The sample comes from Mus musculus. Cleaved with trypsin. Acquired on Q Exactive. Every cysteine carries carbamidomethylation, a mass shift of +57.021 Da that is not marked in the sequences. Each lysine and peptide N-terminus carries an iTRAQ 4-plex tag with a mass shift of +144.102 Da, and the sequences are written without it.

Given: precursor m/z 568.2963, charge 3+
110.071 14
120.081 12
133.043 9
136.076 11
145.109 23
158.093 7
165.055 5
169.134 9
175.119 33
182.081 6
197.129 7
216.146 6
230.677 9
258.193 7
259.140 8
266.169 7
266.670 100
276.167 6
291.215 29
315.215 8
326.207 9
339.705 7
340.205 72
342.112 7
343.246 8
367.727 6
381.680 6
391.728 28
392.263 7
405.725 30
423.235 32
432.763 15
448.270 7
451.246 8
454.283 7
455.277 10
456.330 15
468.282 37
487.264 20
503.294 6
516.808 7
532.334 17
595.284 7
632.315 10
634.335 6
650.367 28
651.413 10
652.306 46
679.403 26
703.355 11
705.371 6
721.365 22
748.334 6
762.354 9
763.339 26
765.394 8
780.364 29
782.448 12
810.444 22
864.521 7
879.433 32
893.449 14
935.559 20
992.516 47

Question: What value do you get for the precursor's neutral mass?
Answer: 1701.867 Da [(m/z − 1.00728) × 3].

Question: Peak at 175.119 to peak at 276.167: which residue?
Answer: Gap: 101.048 | Match: threonine (T) | Residue mass: 101.048

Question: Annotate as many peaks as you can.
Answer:
- y1+ +R, 175.119
- y2+ +T, 276.167
- y3+ +F, 423.235
- y5+ +GD, 595.284
- y6+ +G, 652.306
- y7+ +Q, 780.364
- y8+ +I, 893.449
- b2+ +KD, 532.334
- b2++, 266.670
- b3+ +F, 679.403
- b3++, 340.205
- b4+ +M, 810.444
- b4++, 405.725
- y1-NH3+, 158.093
- y2-NH3+, 259.140
- y7-H2O+, 762.354
- y7-NH3+, 763.339
- y7-H2O++, 381.680
- b9-NH3++, 632.315
- a3+, 651.413
- a4+, 782.448
- imm. F, 120.081
- tag ion, 145.109

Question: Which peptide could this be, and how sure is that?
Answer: KDFMIQGGDFTR - high, 99%